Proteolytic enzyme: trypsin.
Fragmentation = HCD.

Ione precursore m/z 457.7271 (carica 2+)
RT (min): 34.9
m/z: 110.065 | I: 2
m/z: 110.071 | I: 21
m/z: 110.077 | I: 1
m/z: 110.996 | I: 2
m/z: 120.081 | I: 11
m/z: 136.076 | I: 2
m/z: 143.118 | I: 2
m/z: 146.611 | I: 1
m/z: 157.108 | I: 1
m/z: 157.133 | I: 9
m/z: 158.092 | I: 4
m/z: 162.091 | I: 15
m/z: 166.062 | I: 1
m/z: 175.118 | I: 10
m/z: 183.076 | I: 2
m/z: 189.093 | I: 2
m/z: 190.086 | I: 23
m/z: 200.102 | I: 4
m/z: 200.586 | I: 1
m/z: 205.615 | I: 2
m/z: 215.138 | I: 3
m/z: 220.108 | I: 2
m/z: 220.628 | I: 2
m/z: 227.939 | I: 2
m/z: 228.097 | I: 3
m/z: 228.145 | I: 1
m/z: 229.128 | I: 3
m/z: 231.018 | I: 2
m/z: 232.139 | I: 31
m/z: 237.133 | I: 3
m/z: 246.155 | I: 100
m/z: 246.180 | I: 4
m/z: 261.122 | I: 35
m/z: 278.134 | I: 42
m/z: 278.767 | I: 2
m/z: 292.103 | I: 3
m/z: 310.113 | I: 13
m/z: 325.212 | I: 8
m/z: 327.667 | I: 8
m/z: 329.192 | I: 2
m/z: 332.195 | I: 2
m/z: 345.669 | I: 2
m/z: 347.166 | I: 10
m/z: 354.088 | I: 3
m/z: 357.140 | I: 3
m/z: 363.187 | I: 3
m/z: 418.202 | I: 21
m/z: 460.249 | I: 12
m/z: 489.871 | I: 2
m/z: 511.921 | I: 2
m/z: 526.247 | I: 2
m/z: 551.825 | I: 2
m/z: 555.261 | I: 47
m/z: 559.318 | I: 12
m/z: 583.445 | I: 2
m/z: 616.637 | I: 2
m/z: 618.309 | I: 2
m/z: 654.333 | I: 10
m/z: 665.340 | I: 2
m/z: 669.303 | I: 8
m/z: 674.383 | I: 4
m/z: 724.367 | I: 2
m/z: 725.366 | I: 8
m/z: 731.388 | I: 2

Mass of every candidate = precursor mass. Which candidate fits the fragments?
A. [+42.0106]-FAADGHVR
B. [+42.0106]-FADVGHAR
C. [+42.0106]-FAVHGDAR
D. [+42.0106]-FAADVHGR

[+42.0106]-FAVHGDAR, choice C. Series b and y, matched ions: 7 for A, 9 for B, 12 for C and 8 for D.

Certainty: 99%
Annotated peaks:
mz,ion
175.118,y1
246.155,y2
418.202,y4
555.261,y5
278.134,y5^2
654.333,y6
327.667,y6^2
725.366,y7
363.187,y7^2
190.086,b1
261.122,b2
669.303,b6
157.108,y1-H2O
158.092,y1-NH3
228.145,y2-H2O
229.128,y2-NH3
162.091,a1
332.195,a3
237.133,internal VH
310.113,internal HGD
110.071,immonium H
120.081,immonium F